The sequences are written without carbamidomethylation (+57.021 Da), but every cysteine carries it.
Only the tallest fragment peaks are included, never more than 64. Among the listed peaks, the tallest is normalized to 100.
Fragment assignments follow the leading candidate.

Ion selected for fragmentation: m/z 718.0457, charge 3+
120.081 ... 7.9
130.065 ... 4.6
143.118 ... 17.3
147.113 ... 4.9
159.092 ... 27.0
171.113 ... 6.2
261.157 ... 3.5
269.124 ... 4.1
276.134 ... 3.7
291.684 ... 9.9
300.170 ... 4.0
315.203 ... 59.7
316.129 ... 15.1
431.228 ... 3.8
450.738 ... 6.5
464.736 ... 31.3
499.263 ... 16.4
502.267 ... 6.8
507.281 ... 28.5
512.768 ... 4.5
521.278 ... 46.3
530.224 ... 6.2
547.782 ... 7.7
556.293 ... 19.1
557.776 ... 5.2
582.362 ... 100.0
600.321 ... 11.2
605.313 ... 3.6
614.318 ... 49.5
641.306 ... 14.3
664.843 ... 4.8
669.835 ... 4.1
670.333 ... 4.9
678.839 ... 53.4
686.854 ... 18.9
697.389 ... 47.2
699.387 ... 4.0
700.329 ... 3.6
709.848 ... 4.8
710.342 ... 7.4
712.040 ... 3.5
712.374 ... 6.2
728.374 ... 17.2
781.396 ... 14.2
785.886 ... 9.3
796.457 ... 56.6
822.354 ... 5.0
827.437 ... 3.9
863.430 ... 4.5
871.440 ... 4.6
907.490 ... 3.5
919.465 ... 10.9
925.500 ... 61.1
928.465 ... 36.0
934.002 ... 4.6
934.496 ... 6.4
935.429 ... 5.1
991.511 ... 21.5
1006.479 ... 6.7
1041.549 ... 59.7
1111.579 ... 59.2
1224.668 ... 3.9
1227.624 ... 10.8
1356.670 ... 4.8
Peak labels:
* 120.081 = immonium F
* 143.118 = a(2)
* 147.113 = y(1)
* 159.092 = immonium W
* 171.113 = b(2)
* 276.134 = int. QF
* 291.684 = y(6)++
* 300.170 = int. LW
* 315.203 = y(3)
* 316.129 = int. WE
* 464.736 = b(9)++
* 499.263 = b(5)
* 512.768 = b(10)-NH3++
* 521.278 = b(10)++
* 530.224 = int. WEVD
* 547.782 = y(10)-NH3++
* 556.293 = y(10)++
* 582.362 = y(6)
* 605.313 = b(11)-H2O++
* 614.318 = b(11)++
* 669.835 = b(12)-H2O++
* 670.333 = b(12)-H2O++ isotope
* 678.839 = b(12)++
* 697.389 = y(7)
* 712.040 = precursor-H2O+++
* 712.374 = precursor-NH3+++
* 728.374 = b(13)++
* 781.396 = b(8)
* 785.886 = b(14)++
* 796.457 = y(8)
* 827.437 = y(15)++
* 907.490 = y(9)-H2O
* 919.465 = b(17)++
* 925.500 = y(9)
* 928.465 = b(9)
* 934.002 = y(17)++
* 934.496 = y(17)++ isotope
* 991.511 = y(18)++
* 1041.549 = b(10)
* 1111.579 = y(10)
* 1224.668 = y(11)
* 1227.624 = b(11)
* 1356.670 = b(12)
First choice: GLDGRPGQFLWEVDPGLPAK 0.99
Modifications: none; Share of listed intensity explained: 86%; Residues whose order the peaks leave open: G1-L2, G4-R5, P6-Q8, P15-L17, P18-A19

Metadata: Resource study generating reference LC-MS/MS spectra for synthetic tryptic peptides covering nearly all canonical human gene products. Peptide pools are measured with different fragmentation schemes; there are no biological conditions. Recorded for this sample: run type: standard. Fragment ions were generated by HCD. No biological sample was used; the peptides were synthesised.